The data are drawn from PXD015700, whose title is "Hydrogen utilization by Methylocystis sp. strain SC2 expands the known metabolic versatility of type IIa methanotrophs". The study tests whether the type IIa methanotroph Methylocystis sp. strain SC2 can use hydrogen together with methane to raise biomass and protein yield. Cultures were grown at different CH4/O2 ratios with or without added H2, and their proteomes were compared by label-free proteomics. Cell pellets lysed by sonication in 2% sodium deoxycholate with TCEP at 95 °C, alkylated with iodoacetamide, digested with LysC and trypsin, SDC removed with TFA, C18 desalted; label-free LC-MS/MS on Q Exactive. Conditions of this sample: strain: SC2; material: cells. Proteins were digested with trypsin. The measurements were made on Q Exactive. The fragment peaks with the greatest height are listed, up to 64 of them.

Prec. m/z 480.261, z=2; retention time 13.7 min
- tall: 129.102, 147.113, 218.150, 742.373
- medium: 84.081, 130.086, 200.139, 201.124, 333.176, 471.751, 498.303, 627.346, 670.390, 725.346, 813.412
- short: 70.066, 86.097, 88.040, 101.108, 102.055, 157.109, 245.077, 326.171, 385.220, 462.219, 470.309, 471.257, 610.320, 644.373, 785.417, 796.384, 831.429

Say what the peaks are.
[(147.113, "y1"), (218.150, "y2"), (333.176, "y3"), (462.219, "y4"), (385.220, "b3"), (498.303, "b4"), (627.346, "b5"), (742.373, "b6"), (813.412, "b7"), (129.102, "y1-H2O"), (130.086, "y1-NH3"), (200.139, "y2-H2O"), (201.124, "y2-NH3"), (610.320, "b5-NH3"), (725.346, "b6-NH3"), (796.384, "b7-NH3"), (470.309, "a4"), (785.417, "a7"), (471.257, "precursor-H2O²⁺"), (471.751, "precursor-NH3²⁺"), (245.077, "int(ED)"), (84.081, "imm K-NH3"), (86.097, "imm L/I"), (88.040, "imm D"), (101.108, "imm K"), (102.055, "imm E")]

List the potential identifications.
REVIEDAK, 99%

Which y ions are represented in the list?
y1, y2, y3 and y4.